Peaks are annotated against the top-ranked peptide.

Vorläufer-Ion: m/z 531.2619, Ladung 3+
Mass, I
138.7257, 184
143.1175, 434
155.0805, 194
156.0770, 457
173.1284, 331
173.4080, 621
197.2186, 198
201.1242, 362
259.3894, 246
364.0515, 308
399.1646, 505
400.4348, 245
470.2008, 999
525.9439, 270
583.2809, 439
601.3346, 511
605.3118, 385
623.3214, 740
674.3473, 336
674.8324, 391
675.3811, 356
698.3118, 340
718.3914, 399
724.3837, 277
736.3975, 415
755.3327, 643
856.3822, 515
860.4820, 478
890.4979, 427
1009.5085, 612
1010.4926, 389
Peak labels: y1 +H = 156.0770; y3 +NE = 399.1646; y4 +A = 470.2008; y5 +L = 583.2809; y6 +D = 698.3118; y7 +G = 755.3327; y8 +T = 856.3822; b6 = 623.3214; b7 +I = 736.3975; b10 +TGD = 1009.5085; b6-H2O = 605.3118; b7-H2O = 718.3914; a2 = 143.1175
ID: GIVHDTITGDLANEH
Match confidence: very strong
Other contenders: none found
PTMs: none
Formula: C67H106N20O25
Precursor error: +0.0 ppm
Intensity explained: 53%
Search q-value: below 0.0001
Organism: Ferrimicrobium acidiphilum
Precursor neutral mass: 1590.764 Da
Specificity: one end was not made by the enzyme

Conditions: Biological source: Ferrimicrobium acidiphilum DSM 19497. Sample details: strain: DSM 19497; material: cells. enzyme=trypsin. The peptide ions were fragmented by HCD; the mass spectrometer was Orbitrap Fusion.